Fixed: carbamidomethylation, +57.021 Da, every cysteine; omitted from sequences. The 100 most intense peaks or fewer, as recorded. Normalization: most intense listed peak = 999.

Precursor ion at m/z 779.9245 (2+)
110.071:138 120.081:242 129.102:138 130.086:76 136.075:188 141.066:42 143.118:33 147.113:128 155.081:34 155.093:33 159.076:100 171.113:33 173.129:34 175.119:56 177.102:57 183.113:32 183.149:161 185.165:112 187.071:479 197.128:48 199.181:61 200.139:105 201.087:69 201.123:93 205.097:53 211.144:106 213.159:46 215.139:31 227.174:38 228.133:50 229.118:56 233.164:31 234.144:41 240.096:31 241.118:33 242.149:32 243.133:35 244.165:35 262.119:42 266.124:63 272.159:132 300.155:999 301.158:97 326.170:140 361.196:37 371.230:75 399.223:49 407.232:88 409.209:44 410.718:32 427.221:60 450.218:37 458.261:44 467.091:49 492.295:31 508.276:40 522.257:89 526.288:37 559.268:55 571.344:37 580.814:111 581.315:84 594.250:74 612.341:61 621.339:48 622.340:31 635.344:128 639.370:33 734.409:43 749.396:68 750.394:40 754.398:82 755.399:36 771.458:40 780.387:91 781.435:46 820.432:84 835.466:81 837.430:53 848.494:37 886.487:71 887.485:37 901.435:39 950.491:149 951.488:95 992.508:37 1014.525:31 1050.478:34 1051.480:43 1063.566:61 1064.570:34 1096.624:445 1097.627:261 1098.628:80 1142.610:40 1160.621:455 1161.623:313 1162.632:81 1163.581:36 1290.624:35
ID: GELVPLDTVLDM(ox)IK
How sure: 0.99
Monoisotopic mass: 1557.8324 Da; Matched intensity: 69%; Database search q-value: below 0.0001; Protein match: Adenylate kinase isoenzyme 1 isoform X1 (ak1, A0AC58JIH8)
Identified fragments: 147.113 [y1] | 407.232 [y3] | 522.257 [y4] | 635.344 [y5] | 734.409 [y6] | 835.466 [y7] | 950.491 [y8] | 1063.566 [y9] | 1160.621 [y10] | 580.814 [y10(2+)] | 187.071 [b2] | 300.155 [b3] | 399.223 [b4] | 129.102 [y1-18] | 130.086 [y1-17] | 458.261 [y4-64] | 571.344 [y5-64] | 771.458 [y7-64] | 886.487 [y8-64] | 1096.624 [y10-64] | 1142.610 [y10-18] | 621.339 [y11-18(2+)] | 159.076 [a2] | 272.159 [a3] | 371.230 [a4] | 173.129 [int TV-28] | 183.113 [int TV-18] | 183.149 [int PL-28] | 185.165 [int LV-28] | 197.128 [int VP] | 201.123 [int TV] | 211.144 [int PL] | 213.159 [int LV] | 215.139 [int EL-28] | 229.118 [int LD] | 243.133 [int EL] | 326.170 [int PLD] | 427.221 [int PLDT] | 526.288 [int PLDTV] | 639.370 [int PLDTVL] | 301.158 [b3 iso1] | 581.315 [y10(2+) iso1] | 887.485 [y8-64 iso1] | 951.488 [y8 iso1] | 1064.570 [y9 iso1] | 1097.627 [y10-64 iso1] | 1098.628 [y10-64 iso2] | 1161.623 [y10 iso1] | 1162.632 [y10 iso2]

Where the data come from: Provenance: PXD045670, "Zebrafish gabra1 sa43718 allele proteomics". Derived from Danio rerio. Experimental condition: material: whole brain homogenate. Digest: trypsin. Acquired on Q Exactive.